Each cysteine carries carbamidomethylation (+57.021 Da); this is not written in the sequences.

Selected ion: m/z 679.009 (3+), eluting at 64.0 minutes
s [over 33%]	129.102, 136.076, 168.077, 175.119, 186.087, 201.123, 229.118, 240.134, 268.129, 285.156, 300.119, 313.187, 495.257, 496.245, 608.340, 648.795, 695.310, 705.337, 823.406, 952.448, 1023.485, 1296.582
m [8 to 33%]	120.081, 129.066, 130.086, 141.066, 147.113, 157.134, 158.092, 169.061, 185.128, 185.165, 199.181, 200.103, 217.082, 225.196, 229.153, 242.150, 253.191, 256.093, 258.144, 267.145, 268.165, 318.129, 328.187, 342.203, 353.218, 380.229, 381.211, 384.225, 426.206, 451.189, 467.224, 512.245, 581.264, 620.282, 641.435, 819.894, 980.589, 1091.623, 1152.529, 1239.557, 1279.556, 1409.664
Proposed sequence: QGVIDIIGSEAEKNNYER
Conf.: high
Modified residues: none | Intensity explained: 69% | Bonds covered: 13 of 17 | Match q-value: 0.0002 | Source protein: Lipoprotein (TDE_0732, Q73PR4) | Protein positions: 62-79 | Measured neutral mass: 2034.005 Da | Order taken from the database: Q1-G2, I4-I6, Y16-E17
Explained peaks: 1296.582 is y11, 229.118 is int ID, 695.310 is y5, 201.123 is int ID-CO, 823.406 is y6, 495.257 is b5-H2O, 175.119 is y1, 285.156 is b3, 1023.485 is y8, 186.087 is b2, 648.795 is y11²⁺, 168.077 is b2-H2O, 240.134 is int EK-H2O, 952.448 is y7, 268.129 is b3-NH3, 705.337 is y12²⁺, 608.340 is b6-H2O, 496.245 is b5-NH3, 136.076 is imm Y, 267.145 is b3-H2O, 581.264 is y4, 342.203 is int IDI, 328.187 is int VID, 158.092 is a2, 1409.664 is y12, 381.211 is b4-NH3, 169.061 is b2-NH3, 1239.557 is y10, 467.224 is y3, 1152.529 is y9, 620.282 is y10²⁺, 258.144 is int EK, 1279.556 is y11-NH3, 380.229 is b4-H2O, 512.245 is y8²⁺, 217.082 is int SE

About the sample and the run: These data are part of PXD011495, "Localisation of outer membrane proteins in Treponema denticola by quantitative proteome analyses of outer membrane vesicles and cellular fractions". Origin (species): Treponema denticola ATCC 35405. The sample: strain: ATCC 35405. For digestion, trypsin was used. Measurements were performed with Q Exactive as the instrument.